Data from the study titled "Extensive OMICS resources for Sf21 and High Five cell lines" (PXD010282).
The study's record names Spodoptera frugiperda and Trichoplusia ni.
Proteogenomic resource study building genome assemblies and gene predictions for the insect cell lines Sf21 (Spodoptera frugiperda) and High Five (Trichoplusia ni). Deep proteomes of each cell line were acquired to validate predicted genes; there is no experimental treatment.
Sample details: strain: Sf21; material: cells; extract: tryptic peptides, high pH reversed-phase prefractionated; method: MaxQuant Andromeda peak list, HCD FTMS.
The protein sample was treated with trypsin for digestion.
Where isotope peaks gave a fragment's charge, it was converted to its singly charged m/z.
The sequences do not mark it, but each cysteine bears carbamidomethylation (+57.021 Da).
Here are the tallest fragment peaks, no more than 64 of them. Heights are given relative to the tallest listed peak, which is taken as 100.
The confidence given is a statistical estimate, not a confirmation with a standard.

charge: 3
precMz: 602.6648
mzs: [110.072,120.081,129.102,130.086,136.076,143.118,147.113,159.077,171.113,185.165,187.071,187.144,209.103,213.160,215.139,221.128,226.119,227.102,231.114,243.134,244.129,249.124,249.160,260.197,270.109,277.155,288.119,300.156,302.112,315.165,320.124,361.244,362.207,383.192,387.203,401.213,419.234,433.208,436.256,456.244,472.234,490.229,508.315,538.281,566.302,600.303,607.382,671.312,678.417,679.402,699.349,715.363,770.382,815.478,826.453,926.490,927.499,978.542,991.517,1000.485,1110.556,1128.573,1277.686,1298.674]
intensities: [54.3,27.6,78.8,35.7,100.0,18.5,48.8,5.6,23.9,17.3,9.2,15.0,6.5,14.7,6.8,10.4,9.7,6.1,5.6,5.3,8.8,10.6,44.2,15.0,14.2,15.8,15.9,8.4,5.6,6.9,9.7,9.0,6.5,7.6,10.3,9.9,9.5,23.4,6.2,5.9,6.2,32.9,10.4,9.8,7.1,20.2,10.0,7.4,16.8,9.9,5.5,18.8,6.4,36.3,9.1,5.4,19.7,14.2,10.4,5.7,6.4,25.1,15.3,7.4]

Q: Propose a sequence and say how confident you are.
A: KDATIADIYHAVFTLK
Probability: 0.99

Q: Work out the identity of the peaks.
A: 110.072 = immonium H, 120.081 = immonium F, 129.102 = y1-18, 130.086 = y1-17, 136.076 = immonium Y, 143.118 = internal-AV-28, 147.113 = y1, 159.077 = internal-DA-28, 171.113 = internal-AV, 187.071 = internal-DA, 187.144 = internal-TI-28, 209.103 = internal-HA, 215.139 = internal-TI, 221.128 = internal-FT-28, 226.119 = b2-18, 227.102 = b2-17, 231.114 = internal-FT-18, 244.129 = b2, 249.124 = internal-FT, 249.160 = internal-IY-28, 260.197 = y2, 270.109 = internal-DAT-18, 277.155 = internal-IY, 288.119 = internal-DAT, 300.156 = internal-IAD, 315.165 = b3, 361.244 = y3, 362.207 = internal-FTL, 508.315 = y4, 600.303 = b11^2, 607.382 = y5, 678.417 = y6, 715.363 = b7, 815.478 = y7, 978.542 = y8, 991.517 = b9, 1110.556 = b10-18, 1128.573 = b10, 1277.686 = y11, 1298.674 = b12

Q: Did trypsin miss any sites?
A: 1 skipped, after K1.

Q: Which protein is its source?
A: Dolichyl-diphosphooligosaccharide--protein glycosyltransferase subunit 2 (SFRICE_017596, A0A2H1W5E4, Spodoptera frugiperda), residues 112 to 127; it is shared, with other genes numbering 1.